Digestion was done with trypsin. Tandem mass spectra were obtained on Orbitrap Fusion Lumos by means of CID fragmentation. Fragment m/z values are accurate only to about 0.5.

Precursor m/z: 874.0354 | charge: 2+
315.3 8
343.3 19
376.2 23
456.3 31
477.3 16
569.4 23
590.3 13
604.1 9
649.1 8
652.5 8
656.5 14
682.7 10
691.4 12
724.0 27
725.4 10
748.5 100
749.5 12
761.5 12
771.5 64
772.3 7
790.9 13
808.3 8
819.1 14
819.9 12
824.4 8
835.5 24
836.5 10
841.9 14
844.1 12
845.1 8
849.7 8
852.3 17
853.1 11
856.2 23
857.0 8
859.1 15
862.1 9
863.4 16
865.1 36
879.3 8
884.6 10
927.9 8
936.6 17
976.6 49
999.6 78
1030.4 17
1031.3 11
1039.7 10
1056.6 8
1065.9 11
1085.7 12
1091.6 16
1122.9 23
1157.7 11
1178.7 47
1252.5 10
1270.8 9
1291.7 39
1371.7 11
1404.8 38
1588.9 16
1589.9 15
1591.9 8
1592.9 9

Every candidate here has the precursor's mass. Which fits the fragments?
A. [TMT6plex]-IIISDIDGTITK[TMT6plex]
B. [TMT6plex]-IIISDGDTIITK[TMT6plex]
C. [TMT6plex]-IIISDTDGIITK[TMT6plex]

Answer: A
Totals of matched b and y ions: 22 for A, 16 for B and 16 for C.

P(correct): 0.99
Assignments: [(315.3, "a1+"), (343.3, "b1+"), (376.2, "y1+"), (456.3, "b2+"), (477.3, "y2+"), (569.4, "b3+"), (590.3, "y3+"), (656.5, "b4+"), (691.4, "y4+"), (748.5, "y5+"), (749.5, "y5+ 13C"), (771.5, "b5+"), (772.3, "b5+ 13C"), (863.4, "y6+"), (865.1, "precursor-H2O++"), (884.6, "b6+"), (976.6, "y7+"), (999.6, "b7+"), (1056.6, "b8+"), (1091.6, "y8+"), (1157.7, "b9+"), (1178.7, "y9+"), (1270.8, "b10+"), (1291.7, "y10+"), (1371.7, "b11+"), (1404.8, "y11+")]